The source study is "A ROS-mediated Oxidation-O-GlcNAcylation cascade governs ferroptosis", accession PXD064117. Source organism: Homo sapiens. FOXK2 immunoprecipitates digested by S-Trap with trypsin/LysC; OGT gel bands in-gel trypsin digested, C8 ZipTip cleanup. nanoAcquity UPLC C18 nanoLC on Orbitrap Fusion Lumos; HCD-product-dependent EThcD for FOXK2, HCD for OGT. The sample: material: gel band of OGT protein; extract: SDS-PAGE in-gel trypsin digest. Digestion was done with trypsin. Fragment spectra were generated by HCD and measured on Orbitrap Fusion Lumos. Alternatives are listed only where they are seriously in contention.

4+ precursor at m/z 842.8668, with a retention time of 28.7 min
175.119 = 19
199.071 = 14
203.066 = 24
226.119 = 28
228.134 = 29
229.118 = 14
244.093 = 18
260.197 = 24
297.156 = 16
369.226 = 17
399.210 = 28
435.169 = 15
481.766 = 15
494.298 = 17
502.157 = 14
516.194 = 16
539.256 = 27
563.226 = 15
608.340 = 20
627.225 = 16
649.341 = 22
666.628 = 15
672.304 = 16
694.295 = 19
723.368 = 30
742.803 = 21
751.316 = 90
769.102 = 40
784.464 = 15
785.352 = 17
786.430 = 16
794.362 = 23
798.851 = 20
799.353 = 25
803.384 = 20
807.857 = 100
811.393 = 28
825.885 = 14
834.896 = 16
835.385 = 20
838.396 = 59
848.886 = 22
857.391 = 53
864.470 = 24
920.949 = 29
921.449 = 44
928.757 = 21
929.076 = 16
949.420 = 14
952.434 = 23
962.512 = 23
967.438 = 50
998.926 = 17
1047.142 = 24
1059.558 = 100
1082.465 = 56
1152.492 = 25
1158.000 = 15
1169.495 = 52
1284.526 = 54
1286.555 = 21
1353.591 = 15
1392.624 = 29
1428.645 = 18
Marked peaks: 260.197 -> y2, 494.298 -> y4, 608.340 -> y5, 723.368 -> y6, 838.396 -> y7, 967.438 -> y8, 1082.465 -> y9, 1169.495 -> y10, 1284.526 -> y11, 539.256 -> b5, 694.295 -> b12++, 751.316 -> b13++, 807.857 -> b14++, 857.391 -> b15++, 949.420 -> y8-H2O, 742.803 -> b13-NH3++, 798.851 -> b14-H2O++, 848.886 -> b15-NH3++, 998.926 -> b18-NH3++, 203.066 -> internal DS, 228.134 -> internal NL, 229.118 -> internal VE, 244.093 -> internal EN, 799.353 -> b14-H2O++ isotope
Sequence: SKEGHSLEM[Oxidation]ENENLVENGADSDEDDNSFLK (90%)
Modifications: oxidation on M9
Matched intensity: 49%
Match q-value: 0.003
Stretches of unproven order: S1-H5, S6-E12, E16-A19, S27-F28, L29-K30